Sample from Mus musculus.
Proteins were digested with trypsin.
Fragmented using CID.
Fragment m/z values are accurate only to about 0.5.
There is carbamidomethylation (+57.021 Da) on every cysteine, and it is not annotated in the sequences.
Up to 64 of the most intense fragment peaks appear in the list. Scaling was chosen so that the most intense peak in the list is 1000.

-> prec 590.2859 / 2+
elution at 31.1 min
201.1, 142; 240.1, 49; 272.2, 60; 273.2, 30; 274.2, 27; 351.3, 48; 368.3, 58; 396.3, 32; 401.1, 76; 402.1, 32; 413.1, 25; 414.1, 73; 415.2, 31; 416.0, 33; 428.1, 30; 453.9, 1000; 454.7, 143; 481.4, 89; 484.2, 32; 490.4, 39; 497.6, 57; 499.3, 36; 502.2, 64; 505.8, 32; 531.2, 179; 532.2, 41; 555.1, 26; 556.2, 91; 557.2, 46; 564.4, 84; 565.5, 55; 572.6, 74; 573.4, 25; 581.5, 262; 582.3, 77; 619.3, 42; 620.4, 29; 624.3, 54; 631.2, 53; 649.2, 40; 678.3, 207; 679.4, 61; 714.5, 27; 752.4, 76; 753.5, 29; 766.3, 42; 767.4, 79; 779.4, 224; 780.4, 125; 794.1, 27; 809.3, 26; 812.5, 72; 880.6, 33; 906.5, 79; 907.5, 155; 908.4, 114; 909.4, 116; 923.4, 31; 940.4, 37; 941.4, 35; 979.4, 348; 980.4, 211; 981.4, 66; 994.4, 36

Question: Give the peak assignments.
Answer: y(8) (979.4) | parent-18^2 (581.5) | y(6) (779.4) | y(8)+i (980.4) | y(5) (678.3) | y(4) (531.2) | b(2) (201.1) | y(6)+i (780.4) | y(7) (908.4) | y(8)-18^2 (481.4) | b(4) (401.1) | b(7) (812.5) | b(5) (502.2) | y(5)+i (679.4) | b(3) (272.2) | y(3) (368.3) | b(6)-18 (631.2) | y(2) (240.1) | y(4)+i (532.2) | b(6) (649.2) | b(8) (940.4) | b(5)-18 (484.2) | b(8)-17 (923.4)

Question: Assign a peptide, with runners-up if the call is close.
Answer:
1) AEAETFYQSK(+6) - confident, 99%